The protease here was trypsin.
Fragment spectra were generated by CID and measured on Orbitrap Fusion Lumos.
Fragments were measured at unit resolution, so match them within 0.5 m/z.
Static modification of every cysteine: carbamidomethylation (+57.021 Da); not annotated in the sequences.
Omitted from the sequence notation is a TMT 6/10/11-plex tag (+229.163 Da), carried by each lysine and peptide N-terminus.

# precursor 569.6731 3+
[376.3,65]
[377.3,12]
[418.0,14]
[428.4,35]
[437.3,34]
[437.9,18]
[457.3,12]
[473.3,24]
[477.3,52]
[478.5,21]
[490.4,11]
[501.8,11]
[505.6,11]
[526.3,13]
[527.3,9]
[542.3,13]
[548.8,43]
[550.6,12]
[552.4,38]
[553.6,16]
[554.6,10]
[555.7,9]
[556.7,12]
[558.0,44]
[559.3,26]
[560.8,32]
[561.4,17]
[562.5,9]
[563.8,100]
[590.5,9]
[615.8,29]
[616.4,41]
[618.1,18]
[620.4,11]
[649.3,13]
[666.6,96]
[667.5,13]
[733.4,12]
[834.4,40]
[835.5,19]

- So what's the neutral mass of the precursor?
  Take the m/z, subtract 1.00728, multiply what remains by 3, and you get 1705.997 Da.

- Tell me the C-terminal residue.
  Lysine [K].

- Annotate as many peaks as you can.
  376.3 -> y1+ +K | 477.3 -> y2+ +T | 590.5 -> y3+ +L | 437.3 -> y6++ +PAD | 457.3 -> b2+ +LN | 733.4 -> b4+ +IY | 834.4 -> b5+ +T | 418.0 -> b5++ | 501.8 -> b7++ +PA | 559.3 -> b8++ +D | 615.8 -> b9++ +L | 666.6 -> b10++ +T | 542.3 -> a3+ | 563.8 -> p-H2O+++ | 377.3 -> y1+ 13C | 835.5 -> b5+ 13C

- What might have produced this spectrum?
  LNIYTPADLTK 0.99

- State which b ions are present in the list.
  b2, b4, b5, b7, b8, b9 and b10.